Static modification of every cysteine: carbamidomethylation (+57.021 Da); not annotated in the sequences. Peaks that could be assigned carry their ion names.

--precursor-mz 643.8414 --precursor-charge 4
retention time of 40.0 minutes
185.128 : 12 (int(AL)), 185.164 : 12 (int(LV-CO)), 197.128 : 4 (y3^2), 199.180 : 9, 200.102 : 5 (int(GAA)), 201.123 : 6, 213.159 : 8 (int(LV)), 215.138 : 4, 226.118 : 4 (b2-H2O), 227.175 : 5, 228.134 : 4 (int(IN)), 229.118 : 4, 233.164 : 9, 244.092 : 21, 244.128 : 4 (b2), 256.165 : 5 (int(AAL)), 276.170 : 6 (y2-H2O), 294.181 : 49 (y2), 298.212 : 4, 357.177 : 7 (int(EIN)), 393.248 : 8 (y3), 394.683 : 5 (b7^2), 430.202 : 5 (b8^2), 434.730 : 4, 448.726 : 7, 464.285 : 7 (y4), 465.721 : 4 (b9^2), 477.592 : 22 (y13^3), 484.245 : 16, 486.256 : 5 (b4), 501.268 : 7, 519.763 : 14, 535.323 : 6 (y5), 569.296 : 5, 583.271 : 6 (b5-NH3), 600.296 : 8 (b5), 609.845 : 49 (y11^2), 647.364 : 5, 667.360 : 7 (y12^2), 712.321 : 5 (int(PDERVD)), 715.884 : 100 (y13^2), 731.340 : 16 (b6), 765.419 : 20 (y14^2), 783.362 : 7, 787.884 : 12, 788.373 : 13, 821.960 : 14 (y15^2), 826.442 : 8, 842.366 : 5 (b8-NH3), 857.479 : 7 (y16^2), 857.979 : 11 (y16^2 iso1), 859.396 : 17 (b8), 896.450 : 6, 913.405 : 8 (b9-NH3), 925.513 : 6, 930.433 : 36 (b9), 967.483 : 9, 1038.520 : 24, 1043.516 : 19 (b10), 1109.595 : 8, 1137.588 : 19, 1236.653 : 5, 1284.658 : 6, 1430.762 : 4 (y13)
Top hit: DKEINMGAALVPDERVDALAAVFK
Confidence in the match: 0.99
Other contenders: none
PTMs: none
Calculated mass: 2571.3367 Da
Error: -0.1 ppm
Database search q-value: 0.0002
Source protein: GTP-dependent nucleic acid-binding protein EngD (COPRO5265_1291, B5Y9Z6)
Residues: 29-52
Taxon: Coprothermobacter proteolyticus
Order not fixed by the main ion series: D1-K2, E3-I4, E14-L19, F23-K24

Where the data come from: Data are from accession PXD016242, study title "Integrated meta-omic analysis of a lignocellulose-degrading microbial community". Sample details: organism: SEM1b microbial consortium (Ruminiclostridium thermocellum, Coprothermobacter proteolyticus, Methanothermobacter thermautotrophicus and others); material: cells from culture; medium: spruce cellulose medium; time: 18 h. Proteins were digested with trypsin. Instrument: Q Exactive (fragmentation by HCD).